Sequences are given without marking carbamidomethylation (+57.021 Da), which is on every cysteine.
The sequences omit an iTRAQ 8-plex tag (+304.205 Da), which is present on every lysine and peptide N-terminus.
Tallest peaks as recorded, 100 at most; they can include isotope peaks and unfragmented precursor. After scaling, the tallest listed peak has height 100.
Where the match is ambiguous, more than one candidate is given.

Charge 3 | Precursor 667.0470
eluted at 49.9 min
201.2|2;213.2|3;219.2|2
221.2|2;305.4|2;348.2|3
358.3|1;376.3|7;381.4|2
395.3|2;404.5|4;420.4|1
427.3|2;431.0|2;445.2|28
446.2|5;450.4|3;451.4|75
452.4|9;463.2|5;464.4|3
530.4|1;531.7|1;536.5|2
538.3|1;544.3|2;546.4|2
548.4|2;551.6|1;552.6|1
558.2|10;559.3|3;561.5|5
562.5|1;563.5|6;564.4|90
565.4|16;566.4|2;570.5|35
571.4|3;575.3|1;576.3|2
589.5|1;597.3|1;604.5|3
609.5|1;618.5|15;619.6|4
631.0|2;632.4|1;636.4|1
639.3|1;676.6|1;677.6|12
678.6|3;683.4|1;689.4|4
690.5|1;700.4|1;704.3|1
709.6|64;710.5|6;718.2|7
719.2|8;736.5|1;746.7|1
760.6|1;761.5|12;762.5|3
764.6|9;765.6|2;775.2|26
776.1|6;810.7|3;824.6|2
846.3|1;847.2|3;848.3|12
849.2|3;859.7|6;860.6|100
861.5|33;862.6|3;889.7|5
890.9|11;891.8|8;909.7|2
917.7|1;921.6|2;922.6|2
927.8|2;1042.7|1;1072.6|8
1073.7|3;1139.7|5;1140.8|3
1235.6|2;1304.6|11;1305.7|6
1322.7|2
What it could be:
1. VGNADVPDYSLLK (confidence 0.99)
Chemical formula: C76[13C]14H147N21[15N]2O27
Bond coverage: 8 of 12
Residues the ladder does not order: G2-D5, P7-D8
Labelled peaks: 860.6 b6, 564.4 y2, 451.4 y1, 709.6 b11-H2O++, 570.5 y7++, 861.5 b6 M+1, 775.2 b12++, 565.4 y2 M+1, 618.5 b9++ or a4, 761.5 b5, 677.6 y3, 1304.6 b10-H2O, 764.6 y4, 452.4 y1 M+1, 1072.6 b8, 376.3 a1, 561.5 y7-H2O++, 1139.7 y7, 404.5 b1, 1073.7 b8 M+1, 1140.8 y7 M+1, 762.5 b5 M+1, 678.6 y3 M+1, 431.0 b6++, 765.6 y4 M+1

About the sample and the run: Species: Rattus rattus. Proteins digested, iTRAQ 8-plex labelled, pooled, fractionated by liquid chromatography (fractions each run separately), analysed by LC-MS/MS on LTQ Orbitrap Velos. Conditions of this sample: material: INS-1E insulinoma cells; strain: INS-1E. Proteins were cut into peptides with trypsin. Instrument used: LTQ Orbitrap Velos. Fragmentation used: CID. Fragment masses are of low resolution, good to about 0.5 m/z.